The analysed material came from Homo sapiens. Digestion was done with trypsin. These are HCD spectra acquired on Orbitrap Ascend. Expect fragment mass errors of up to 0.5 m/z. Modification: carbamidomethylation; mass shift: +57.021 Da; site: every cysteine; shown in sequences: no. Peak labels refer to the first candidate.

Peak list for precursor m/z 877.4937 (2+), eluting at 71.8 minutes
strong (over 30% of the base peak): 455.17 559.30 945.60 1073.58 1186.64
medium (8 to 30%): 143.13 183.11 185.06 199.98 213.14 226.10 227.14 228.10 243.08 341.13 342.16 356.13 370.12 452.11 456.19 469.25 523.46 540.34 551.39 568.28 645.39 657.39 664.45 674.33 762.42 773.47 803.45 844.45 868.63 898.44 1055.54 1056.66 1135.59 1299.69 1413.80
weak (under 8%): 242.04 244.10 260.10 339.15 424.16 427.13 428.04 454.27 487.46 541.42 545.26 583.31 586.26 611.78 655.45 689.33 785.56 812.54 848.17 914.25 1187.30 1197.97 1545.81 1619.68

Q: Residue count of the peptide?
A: A total of 15 residues.

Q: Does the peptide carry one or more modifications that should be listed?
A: Modified: yes (a heavy SILAC label on R15).

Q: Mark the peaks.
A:
y1 +R(+10): 185.06
y4 +QFV: 559.30
y5 +D: 674.33
y6 +V: 773.47
y7 +A: 844.45
y8 +T: 945.60
y9 +Q: 1073.58
y10 +I: 1186.64
y11 +I: 1299.69
y12 +N: 1413.80
b2 +LV: 213.14
b3 +Q: 341.13
b4 +N: 455.17
b5 +I: 568.28
y5-NH3: 657.39
y9-H2O: 1055.54
y13-H2O(2+): 762.42
b5-NH3: 551.39
b6-NH3: 664.45
a4: 427.13
a5: 540.34
p-H2O(2+): 868.63
b4 isotope: 456.19

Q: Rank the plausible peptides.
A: LVQNIIQTAVDQFVR(+10)
ID confidence: 99%

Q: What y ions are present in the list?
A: y1, y4, y5, y6, y7, y8, y9, y10, y11 and y12.